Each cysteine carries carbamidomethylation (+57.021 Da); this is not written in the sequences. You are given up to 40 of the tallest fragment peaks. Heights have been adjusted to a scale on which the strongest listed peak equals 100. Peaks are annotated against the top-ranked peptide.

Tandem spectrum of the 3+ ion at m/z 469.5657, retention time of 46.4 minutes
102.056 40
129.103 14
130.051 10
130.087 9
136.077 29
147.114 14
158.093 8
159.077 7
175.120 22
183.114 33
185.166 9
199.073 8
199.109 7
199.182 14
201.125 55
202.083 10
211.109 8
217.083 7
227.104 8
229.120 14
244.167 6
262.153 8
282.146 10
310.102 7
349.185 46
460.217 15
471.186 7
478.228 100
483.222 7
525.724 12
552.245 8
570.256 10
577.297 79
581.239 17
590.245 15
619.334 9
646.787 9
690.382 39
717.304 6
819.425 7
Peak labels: {"175.120": "y1 +R", "262.153": "y2 +S", "349.185": "y3 +S", "478.228": "y4 +Q[Deamidated]", "577.297": "y5 +V", "690.382": "y6 +L", "819.425": "y7 +E", "229.120": "b2 +EV", "717.304": "b7", "158.093": "y1-NH3", "460.217": "y4-H2O", "211.109": "b2-H2O", "282.146": "b3-H2O", "483.222": "b5-H2O", "570.256": "b6-H2O", "102.056": "a1", "201.125": "a2", "159.077": "int. AS", "199.073": "int. SE-H2O", "202.083": "int. SN", "217.083": "int. SE"}
Plausible peptides:
1. EVASNSELVQ[Deamidated]SSR [secure]
Calculated monoisotopic mass: 1405.6685 Da | Error: +4.8 ppm | Backbone bonds with an ion: 8 of 12 | Organism: Homo sapiens

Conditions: Species sampled: Homo sapiens. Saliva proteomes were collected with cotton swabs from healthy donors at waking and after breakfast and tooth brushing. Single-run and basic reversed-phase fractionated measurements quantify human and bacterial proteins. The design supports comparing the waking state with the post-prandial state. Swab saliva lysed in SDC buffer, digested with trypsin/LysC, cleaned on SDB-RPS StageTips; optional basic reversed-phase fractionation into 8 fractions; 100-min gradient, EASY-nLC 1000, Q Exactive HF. Sample details: material: saliva; clinical group: healthy; fraction: 7. Protease: trypsin. Fragmentation mode: HCD.